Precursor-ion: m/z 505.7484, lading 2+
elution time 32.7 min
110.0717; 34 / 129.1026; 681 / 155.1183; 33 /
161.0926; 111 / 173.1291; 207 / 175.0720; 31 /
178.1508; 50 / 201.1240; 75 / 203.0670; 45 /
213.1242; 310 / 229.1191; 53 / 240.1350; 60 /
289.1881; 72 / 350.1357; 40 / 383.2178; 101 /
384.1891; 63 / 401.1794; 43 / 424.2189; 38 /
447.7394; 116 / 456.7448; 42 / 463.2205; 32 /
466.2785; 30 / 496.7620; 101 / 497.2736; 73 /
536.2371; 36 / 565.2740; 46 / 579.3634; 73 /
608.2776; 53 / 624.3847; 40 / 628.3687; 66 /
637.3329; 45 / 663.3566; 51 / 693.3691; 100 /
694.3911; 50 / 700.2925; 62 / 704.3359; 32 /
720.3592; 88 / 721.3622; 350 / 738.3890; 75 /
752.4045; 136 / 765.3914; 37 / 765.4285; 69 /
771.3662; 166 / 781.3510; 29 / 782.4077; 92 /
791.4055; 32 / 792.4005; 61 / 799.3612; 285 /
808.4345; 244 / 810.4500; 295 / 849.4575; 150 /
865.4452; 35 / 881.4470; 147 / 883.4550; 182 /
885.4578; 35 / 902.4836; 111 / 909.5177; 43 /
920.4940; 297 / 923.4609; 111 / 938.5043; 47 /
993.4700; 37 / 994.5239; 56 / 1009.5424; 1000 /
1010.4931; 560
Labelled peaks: 466.2785 [y3], 579.3634 [y4], 694.3911 [y5], 808.4345 [y6], 923.4609 [y7], 203.0670 [b2], 791.4055 [y6-NH3], 175.0720 [a2], 1010.4931 [prec]
Suggested sequence: SDNDIRKY, very likely
Theoretical neutral mass: 1009.4829 Da; Mass error: -0.6 ppm; Backbone bonds with an ion: 5 of 7; Organism: Homo sapiens; Measured neutral mass: 1009.482 Da; Residues whose order the peaks leave open: R6-Y8
Probable co-eluting peptide: TVADHIQKV, 2+, precursor 505.78. Ions: 201.1240 [b2], 624.3847 [y5], 637.3329 [b6], 765.3914 [b7], 810.4500 [y7], 909.5177 [y8]

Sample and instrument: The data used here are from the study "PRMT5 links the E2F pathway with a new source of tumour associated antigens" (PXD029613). Organism: Homo sapiens. HLA class I complexes immunoprecipitated with W6/32 antibody, eluted with acetic acid, peptides separated on ProSwift RP-1S into two pooled fractions (even/odd), label-free, Orbitrap Fusion Lumos. Conditions of this sample: strain: HCT116; material: colon cancer cells. Undigested sample; no protease applied. Acquired on Orbitrap Fusion Lumos.